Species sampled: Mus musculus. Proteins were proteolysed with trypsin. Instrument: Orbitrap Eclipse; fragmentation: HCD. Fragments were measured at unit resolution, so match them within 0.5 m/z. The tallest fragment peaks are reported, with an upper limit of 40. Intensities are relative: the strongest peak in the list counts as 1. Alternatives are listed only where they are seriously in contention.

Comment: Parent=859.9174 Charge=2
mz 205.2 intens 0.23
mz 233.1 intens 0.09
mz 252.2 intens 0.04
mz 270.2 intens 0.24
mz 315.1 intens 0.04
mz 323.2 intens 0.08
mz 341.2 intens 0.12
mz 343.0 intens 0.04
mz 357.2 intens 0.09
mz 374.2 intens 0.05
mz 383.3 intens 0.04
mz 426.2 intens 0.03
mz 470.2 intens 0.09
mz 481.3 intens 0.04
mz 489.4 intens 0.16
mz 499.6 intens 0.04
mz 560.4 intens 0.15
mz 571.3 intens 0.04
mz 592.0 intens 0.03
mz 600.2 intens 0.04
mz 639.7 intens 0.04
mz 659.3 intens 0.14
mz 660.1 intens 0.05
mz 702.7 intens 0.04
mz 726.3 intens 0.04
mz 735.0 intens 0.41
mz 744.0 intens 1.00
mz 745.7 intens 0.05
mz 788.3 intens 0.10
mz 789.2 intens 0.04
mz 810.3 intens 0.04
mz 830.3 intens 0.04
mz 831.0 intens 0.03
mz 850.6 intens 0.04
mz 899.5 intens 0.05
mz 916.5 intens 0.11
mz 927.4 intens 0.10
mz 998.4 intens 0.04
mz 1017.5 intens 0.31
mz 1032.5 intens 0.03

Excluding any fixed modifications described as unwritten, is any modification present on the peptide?
No, nothing to report.

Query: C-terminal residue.
Lysine (K)

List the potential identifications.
{"TMPATAETQEVADQVK": 0.99}

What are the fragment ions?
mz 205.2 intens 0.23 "a2"
mz 233.1 intens 0.09 "b2"
mz 252.2 intens 0.04 "unknown"
mz 270.2 intens 0.24 "unknown"
mz 315.1 intens 0.04 "unknown"
mz 323.2 intens 0.08 "unknown"
mz 341.2 intens 0.12 "unknown"
mz 343.0 intens 0.04 "unknown"
mz 357.2 intens 0.09 "y3-NH3"
mz 374.2 intens 0.05 "y3"
mz 383.3 intens 0.04 "b4-H2O"
mz 426.2 intens 0.03 "unknown"
mz 470.2 intens 0.09 "unknown"
mz 481.3 intens 0.04 "unknown"
mz 489.4 intens 0.16 "y4"
mz 499.6 intens 0.04 "unknown"
mz 560.4 intens 0.15 "y5"
mz 571.3 intens 0.04 "unknown"
mz 592.0 intens 0.03 "unknown"
mz 600.2 intens 0.04 "unknown"
mz 639.7 intens 0.04 "unknown"
mz 659.3 intens 0.14 "y6"
mz 660.1 intens 0.05 "unknown"
mz 702.7 intens 0.04 "unknown"
mz 726.3 intens 0.04 "unknown"
mz 735.0 intens 0.41 "y14-H2O^2"
mz 744.0 intens 1.00 "y14^2"
mz 745.7 intens 0.05 "unknown"
mz 788.3 intens 0.10 "y7"
mz 789.2 intens 0.04 "y7 iso1"
mz 810.3 intens 0.04 "unknown"
mz 830.3 intens 0.04 "unknown"
mz 831.0 intens 0.03 "unknown"
mz 850.6 intens 0.04 "unknown"
mz 899.5 intens 0.05 "y8-NH3"
mz 916.5 intens 0.11 "y8"
mz 927.4 intens 0.10 "unknown"
mz 998.4 intens 0.04 "unknown"
mz 1017.5 intens 0.31 "y9"
mz 1032.5 intens 0.03 "a10"

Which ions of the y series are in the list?
y3, y4, y5, y6, y7, y8, y9 and y14.

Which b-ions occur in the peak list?
b2.

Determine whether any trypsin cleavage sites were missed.
Missed cleavages: none.

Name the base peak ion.
The signal at m/z 744.0 corresponds to y14^2, namely the last 14 residues (PATAETQEVADQVK), charge 2+.